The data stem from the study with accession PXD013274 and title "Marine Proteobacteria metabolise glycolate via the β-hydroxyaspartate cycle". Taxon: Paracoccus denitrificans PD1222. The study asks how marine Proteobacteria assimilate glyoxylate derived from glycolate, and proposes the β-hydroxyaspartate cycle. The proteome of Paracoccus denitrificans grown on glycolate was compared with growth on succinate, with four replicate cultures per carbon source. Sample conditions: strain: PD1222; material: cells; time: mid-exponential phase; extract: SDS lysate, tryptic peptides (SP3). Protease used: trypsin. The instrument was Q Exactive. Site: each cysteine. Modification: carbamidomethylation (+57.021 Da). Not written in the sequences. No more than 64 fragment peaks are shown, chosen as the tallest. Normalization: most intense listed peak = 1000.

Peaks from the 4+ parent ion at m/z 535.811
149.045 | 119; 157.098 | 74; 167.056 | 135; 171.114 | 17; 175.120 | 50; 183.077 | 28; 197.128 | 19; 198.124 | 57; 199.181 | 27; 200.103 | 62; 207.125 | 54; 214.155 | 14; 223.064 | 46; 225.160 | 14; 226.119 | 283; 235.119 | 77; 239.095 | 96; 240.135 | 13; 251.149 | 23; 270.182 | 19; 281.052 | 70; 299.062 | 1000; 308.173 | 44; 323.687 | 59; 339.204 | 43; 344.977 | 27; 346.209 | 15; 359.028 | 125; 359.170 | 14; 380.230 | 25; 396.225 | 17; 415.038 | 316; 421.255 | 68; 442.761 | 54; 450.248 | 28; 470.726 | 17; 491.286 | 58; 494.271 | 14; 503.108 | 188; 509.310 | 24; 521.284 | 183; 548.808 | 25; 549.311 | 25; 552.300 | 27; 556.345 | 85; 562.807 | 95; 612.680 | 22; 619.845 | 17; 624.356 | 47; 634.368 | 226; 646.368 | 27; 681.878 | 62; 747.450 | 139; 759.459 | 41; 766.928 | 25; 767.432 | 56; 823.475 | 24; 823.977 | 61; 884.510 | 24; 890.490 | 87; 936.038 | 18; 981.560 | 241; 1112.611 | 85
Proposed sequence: VGLPQIGIHLMPHLIAFQR, 99%
Formula: C100H162N28O22S
Calculated monoisotopic mass: 2139.2139 Da
Matched intensity: 32%
Bond coverage: 13 of 18
Interpreted peaks: 175.120 is y1; 450.248 is y3; 521.284 is y4; 634.368 is y5; 747.450 is y6; 884.510 is y7; 442.761 is y7++; 981.560 is y8; 491.286 is y8++; 1112.611 is y9; 681.878 is y11++; 766.928 is y13++; 823.475 is y14++; 549.311 is y14+++; 936.038 is y16++; 624.356 is y16+++; 157.098 is b2; 270.182 is b3; 308.173 is int. GIH; 339.204 is int. LPQ; 396.225 is int. GLPQ; 421.255 is int. IGIH; 509.310 is int. PQIGI; 646.368 is int. PQIGIH